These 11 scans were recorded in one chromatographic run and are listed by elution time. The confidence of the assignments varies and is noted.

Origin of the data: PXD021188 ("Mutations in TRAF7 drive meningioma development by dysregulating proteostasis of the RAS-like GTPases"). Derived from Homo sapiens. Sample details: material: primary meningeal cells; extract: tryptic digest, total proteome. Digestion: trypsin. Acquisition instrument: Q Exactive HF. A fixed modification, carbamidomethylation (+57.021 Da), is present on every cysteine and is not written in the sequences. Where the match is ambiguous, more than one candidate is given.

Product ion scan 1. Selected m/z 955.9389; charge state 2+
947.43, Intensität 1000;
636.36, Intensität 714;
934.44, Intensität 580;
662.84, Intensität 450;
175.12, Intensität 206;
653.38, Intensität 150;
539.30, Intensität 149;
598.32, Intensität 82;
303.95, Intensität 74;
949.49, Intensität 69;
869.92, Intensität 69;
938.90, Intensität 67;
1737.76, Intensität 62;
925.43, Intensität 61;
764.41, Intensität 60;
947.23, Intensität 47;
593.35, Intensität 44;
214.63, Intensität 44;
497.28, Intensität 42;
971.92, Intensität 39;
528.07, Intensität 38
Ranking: unassigned

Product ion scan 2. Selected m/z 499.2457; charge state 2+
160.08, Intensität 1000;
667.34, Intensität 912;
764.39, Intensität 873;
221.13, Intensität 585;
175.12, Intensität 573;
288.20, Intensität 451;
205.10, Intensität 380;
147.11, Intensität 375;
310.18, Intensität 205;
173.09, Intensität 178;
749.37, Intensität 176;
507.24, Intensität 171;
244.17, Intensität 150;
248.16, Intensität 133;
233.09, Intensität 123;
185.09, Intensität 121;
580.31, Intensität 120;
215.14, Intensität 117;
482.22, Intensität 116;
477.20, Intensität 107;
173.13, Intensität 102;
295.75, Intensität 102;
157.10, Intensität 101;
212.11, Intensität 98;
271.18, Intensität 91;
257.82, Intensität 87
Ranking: no reliable match

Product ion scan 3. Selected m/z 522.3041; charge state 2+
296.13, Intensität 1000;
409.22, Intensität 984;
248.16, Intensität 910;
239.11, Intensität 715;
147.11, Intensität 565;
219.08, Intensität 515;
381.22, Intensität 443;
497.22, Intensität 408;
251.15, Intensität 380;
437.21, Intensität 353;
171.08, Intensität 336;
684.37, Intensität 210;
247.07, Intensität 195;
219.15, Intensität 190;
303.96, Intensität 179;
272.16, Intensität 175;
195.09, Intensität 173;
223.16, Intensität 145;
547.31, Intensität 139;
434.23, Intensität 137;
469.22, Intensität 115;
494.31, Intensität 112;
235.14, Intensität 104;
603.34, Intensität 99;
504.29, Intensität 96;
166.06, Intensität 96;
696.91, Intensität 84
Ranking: no peptide assigned

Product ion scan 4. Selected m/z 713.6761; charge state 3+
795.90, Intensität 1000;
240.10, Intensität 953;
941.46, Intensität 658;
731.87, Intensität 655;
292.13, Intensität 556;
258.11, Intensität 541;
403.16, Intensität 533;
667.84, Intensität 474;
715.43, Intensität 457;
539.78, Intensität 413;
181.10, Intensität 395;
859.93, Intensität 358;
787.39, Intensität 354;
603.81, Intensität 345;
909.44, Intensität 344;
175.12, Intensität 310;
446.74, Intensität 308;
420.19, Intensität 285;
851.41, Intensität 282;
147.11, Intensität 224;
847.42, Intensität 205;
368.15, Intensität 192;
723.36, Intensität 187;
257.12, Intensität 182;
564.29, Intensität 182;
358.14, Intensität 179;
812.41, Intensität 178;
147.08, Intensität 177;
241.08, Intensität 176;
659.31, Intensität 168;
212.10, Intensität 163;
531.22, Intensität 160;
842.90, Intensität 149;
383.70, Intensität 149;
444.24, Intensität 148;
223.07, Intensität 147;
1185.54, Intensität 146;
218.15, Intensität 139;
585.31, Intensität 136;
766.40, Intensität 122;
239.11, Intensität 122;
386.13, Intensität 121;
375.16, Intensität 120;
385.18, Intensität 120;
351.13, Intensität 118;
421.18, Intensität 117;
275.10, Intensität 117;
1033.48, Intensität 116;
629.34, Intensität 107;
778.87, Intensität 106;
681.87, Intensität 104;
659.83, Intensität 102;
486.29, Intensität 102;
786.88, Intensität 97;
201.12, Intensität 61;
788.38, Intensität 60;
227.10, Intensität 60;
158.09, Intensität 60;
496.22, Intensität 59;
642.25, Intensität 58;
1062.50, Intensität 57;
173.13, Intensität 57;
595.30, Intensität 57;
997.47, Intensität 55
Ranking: unassigned

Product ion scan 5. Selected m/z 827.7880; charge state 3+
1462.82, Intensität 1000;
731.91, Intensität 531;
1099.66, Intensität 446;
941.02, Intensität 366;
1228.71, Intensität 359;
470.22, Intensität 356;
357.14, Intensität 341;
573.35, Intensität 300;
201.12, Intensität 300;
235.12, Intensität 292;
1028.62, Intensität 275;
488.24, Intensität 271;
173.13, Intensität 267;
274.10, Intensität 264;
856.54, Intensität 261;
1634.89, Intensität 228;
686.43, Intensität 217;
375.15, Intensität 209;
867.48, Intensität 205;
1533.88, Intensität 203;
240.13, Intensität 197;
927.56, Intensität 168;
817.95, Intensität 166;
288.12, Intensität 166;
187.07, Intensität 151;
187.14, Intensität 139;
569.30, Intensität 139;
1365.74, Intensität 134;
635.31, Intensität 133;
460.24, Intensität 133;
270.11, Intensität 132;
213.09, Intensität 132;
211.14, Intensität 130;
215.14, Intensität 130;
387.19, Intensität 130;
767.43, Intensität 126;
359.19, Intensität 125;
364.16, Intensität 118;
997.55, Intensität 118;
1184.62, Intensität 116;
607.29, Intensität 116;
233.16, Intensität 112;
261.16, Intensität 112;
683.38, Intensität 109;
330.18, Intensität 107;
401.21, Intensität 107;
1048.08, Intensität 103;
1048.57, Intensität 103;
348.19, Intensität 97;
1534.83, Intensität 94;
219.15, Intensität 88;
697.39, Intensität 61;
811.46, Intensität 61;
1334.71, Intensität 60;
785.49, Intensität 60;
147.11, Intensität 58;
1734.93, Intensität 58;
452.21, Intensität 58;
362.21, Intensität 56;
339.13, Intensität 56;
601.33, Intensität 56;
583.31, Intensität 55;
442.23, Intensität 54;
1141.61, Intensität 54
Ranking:
- ISGETIFVTAPHEATAGIIGVNRK	99%
Explained peaks:
y1	147.11
a2	173.13
int. GE	187.07
int. TI-CO	187.14
b2	201.12
int. TI	215.14
int. IF-CO	233.16
int. PH	235.12
b3-H2O	240.13
int. IF	261.16
int. GET-H2O	270.11
int. SGE	274.10
int. GET	288.12
int. FVT-H2O	330.18
int. FVT	348.19
a4	359.19
int. TIF	362.21
int. PHE	364.16
int. SGET	375.15
b4	387.19
a5	460.24
b5-H2O	470.22
b5	488.24
y5	573.35
b6-H2O	583.31
y13²⁺	683.38
y6	686.43
y14²⁺	731.91
y15²⁺	767.43
y16²⁺	817.95
y8	856.54
y17²⁺	867.48
y9	927.56
y18²⁺	941.02
y19²⁺	997.55
y10	1028.62
y20²⁺	1048.08
y11	1099.66
y23²⁺	1184.62
y12	1228.71
y14	1462.82
y16	1634.89

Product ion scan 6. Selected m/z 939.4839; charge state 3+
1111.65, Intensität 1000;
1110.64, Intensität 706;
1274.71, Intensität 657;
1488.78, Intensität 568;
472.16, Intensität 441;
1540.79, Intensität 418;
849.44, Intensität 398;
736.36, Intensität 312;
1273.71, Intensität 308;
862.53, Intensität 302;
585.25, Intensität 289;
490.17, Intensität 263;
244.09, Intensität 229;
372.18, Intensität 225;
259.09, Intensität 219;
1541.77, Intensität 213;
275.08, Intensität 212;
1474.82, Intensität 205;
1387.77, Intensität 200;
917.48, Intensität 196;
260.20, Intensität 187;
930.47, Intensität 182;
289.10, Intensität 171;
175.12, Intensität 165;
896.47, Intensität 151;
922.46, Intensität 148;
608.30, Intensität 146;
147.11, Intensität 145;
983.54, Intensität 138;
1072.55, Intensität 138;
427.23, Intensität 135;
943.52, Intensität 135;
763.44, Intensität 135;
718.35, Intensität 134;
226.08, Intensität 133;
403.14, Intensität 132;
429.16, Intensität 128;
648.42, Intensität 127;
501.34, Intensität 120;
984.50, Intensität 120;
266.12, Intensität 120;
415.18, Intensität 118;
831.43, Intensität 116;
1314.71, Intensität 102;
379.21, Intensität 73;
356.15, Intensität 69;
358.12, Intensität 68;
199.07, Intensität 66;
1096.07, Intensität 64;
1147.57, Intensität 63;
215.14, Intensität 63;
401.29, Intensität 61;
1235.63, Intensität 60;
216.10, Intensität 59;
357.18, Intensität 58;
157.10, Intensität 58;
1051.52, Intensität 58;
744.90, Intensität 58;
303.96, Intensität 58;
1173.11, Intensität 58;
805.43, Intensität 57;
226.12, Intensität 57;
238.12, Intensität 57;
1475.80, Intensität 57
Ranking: unassigned

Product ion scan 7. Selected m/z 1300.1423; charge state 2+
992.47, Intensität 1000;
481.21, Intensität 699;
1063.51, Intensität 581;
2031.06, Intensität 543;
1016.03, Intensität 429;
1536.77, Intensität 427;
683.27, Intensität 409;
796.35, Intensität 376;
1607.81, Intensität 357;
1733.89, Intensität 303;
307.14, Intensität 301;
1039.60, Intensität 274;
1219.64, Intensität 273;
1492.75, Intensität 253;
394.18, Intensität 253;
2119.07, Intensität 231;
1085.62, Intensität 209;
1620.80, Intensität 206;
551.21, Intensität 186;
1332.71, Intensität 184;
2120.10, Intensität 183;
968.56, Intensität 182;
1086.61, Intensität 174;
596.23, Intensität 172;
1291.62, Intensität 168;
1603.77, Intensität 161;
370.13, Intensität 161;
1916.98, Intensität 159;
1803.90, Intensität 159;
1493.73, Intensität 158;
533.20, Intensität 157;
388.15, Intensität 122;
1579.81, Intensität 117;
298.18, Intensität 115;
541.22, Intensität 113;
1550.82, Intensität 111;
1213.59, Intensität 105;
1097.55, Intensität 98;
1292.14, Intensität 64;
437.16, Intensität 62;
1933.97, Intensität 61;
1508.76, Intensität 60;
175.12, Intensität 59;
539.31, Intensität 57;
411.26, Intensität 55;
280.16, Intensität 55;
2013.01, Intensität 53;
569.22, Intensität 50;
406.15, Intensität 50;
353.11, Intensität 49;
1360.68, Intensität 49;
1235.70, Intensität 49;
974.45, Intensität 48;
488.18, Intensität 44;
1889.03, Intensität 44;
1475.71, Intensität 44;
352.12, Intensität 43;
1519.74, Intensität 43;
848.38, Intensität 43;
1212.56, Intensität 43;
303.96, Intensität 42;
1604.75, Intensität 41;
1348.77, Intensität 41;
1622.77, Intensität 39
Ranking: unknown

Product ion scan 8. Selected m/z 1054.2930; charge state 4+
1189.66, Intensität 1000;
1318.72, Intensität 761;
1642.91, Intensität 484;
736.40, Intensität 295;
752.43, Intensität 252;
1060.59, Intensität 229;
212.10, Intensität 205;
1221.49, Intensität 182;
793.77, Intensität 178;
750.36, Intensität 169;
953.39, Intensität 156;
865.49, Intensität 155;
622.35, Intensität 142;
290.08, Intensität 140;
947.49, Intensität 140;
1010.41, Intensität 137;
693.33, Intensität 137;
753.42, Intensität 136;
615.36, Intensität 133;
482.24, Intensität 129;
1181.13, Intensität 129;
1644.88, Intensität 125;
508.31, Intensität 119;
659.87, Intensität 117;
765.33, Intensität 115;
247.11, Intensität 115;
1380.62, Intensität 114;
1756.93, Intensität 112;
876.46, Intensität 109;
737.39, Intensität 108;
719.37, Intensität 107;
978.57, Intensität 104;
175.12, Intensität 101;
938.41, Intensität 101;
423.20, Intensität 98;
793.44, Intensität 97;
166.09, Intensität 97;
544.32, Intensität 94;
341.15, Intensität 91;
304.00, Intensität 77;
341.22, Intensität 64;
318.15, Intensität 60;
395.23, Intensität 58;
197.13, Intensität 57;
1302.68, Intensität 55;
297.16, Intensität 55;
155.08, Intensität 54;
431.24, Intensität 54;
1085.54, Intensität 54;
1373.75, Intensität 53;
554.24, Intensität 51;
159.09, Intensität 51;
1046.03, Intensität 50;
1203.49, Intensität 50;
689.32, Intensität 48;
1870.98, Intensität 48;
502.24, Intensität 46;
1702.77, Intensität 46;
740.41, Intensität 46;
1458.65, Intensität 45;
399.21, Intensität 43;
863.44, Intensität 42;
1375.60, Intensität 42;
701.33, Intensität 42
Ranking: no reliable match

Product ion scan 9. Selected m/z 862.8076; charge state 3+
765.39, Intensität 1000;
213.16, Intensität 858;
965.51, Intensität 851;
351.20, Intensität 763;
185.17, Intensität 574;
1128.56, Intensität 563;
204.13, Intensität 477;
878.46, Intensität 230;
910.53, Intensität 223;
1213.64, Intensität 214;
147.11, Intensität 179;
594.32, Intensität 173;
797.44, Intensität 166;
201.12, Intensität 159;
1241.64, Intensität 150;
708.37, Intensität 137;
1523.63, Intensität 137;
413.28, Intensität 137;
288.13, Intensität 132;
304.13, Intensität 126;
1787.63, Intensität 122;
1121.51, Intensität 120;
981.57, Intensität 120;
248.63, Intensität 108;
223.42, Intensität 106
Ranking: no reliable match

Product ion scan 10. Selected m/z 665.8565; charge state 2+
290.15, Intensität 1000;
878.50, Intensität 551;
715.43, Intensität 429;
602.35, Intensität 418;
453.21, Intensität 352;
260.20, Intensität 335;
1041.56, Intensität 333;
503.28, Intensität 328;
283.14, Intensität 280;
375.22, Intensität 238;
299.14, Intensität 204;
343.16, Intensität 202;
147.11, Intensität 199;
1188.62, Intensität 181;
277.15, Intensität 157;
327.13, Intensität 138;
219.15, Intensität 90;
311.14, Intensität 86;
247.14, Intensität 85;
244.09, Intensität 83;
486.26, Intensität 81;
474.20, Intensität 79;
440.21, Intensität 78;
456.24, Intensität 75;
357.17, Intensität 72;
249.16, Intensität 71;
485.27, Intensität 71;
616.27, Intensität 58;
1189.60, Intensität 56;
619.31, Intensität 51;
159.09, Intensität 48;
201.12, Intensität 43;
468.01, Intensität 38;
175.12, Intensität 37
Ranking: none found

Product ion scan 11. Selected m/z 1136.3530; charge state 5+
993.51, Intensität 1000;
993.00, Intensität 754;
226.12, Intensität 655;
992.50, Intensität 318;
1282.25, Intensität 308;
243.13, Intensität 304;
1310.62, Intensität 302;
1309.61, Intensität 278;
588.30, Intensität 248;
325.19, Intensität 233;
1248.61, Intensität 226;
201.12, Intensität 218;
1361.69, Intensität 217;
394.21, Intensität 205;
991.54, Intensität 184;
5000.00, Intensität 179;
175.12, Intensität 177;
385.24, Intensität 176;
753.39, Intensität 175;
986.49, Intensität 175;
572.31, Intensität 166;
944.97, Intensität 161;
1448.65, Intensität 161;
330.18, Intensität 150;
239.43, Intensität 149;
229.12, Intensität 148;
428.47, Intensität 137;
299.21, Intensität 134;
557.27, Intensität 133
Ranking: no confident match